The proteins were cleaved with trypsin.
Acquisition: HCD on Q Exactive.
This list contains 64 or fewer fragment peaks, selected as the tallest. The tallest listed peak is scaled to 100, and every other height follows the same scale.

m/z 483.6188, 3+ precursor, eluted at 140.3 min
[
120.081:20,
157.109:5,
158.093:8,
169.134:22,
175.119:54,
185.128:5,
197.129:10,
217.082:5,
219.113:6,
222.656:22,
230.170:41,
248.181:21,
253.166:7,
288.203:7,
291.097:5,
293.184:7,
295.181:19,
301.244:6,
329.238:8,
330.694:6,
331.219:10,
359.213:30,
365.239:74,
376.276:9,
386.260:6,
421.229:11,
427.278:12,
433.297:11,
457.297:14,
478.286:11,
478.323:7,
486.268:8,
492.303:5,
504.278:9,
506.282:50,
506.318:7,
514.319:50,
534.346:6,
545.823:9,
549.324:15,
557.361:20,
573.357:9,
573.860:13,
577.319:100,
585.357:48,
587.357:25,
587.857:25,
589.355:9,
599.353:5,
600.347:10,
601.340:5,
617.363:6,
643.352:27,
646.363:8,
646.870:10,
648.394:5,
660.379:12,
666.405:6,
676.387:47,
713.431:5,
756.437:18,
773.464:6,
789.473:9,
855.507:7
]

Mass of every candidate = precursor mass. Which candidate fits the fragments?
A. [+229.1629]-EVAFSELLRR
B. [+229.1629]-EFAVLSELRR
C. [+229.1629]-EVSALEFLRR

[+229.1629]-EFAVLSELRR (B).

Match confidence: near certain
Annotated peaks:
y1 +R: 175.119
y2 +R: 331.219
y3 2+ +L: 222.656
y5 +SE: 660.379
y5 2+: 330.694
y6 +L: 773.464
y9 2+ +FAV: 545.823
b1 +[+229.1629]-E: 359.213
b2 +F: 506.282
b3 +A: 577.319
b4 +V: 676.387
b5 +L: 789.473
y1-H2O: 157.109
y1-NH3: 158.093
y3-NH3: 427.278
y5-NH3: 643.352
y6-NH3: 756.437
y7-NH3: 855.507
a2: 478.286
a3: 549.324
a4: 648.394
int SE: 217.082
int FA: 219.113
int SELR: 486.268
immonium F: 120.081
whole tag: 230.170